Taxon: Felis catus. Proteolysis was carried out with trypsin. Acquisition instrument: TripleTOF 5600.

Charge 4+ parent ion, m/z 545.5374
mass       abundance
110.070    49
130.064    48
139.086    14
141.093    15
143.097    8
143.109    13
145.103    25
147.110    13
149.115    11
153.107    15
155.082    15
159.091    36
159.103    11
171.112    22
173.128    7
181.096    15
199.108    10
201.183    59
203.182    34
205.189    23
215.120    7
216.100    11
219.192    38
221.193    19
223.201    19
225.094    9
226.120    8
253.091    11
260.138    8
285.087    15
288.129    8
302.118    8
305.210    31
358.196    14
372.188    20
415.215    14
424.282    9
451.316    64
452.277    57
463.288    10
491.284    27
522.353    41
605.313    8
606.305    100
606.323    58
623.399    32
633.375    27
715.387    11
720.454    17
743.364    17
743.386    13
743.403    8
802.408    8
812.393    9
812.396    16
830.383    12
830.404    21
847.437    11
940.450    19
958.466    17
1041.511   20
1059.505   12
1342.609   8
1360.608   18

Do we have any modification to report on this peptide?
Yes, list an iTRAQ 8-plex tag on the N-terminus and an iTRAQ 8-plex tag on K13.

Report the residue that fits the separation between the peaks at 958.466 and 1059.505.
They sit 101.039 apart, and that matches threonine (T) (residue mass 101.048).

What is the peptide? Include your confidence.
  [iTRAQ8plex]-WDHSQTWDVPTAK[iTRAQ8plex] [very strong, 99%]

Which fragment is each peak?
mz,ion
110.070,Imm-H
159.091,Imm-W
305.210,whole tag
372.188,b3^2
451.316,y1
463.288,a1
491.284,b1
522.353,y2
606.323,b2
623.399,y3
715.387,a3
720.454,y4
743.386,b3
802.408,a4
812.396,b4-H2O
830.404,b4
940.450,b5-H2O
958.466,b5
1041.511,b6-H2O
1059.505,b6
1342.609,b8-H2O
1360.608,b8

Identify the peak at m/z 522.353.
You are looking at y2 at m/z 522.353, which corresponds to the last 2 residues (AK), charge 1+.

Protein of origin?
Fatty acid synthase (FASN, A0ABI7YDG3), residues 989 to 1001.